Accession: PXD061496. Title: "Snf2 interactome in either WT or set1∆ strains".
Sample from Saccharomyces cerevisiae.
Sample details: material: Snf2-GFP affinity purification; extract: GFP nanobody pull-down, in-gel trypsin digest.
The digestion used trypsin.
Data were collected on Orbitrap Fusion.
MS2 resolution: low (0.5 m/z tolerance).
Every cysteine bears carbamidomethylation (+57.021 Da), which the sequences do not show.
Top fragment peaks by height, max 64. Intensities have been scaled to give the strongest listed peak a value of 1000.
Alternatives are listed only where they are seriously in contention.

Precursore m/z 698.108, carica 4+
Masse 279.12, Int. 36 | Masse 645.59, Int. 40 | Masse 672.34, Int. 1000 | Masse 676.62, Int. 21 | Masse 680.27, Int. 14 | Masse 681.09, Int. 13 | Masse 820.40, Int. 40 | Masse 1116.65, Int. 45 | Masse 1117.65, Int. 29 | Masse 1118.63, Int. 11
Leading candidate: unidentified
Measured neutral mass: 2788.403 Da